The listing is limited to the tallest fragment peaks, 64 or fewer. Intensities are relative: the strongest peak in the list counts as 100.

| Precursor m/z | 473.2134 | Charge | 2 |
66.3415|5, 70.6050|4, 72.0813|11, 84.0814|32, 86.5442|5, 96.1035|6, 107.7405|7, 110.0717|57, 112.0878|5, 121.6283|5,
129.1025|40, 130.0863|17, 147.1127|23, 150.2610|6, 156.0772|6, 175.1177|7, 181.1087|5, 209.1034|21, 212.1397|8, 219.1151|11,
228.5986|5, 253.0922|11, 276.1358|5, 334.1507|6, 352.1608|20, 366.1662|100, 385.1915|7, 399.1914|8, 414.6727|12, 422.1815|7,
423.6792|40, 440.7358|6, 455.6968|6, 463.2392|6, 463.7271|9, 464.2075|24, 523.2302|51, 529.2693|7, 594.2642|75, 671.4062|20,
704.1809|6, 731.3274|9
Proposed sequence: VDHATC[Carbamidomethyl]SR
Posterior probability: 99%
Modified residues: carbamidomethylation on C6
Intensity explained: 64%
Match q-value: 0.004
Species: Homo sapiens
Termini: one end was not made by the enzyme
Residues the ladder does not order: C6-S7
Matched peaks: 72.0813 = V immonium, 110.0717 = H immonium, 112.0878 = R-NH3 immonium, 175.1177 = y1, 181.1087 = int HA-CO, 209.1034 = int HA, 253.0922 = int DH, 334.1507 = b3-H2O, 352.1608 = b3, 366.1662 = y6++, 414.6727 = y7-H2O++, 422.1815 = y3, 423.6792 = y7++, 464.2075 = p-H2O++, 523.2302 = y4, 594.2642 = y5, 731.3274 = y6

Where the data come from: The digest was prepared with trypsin.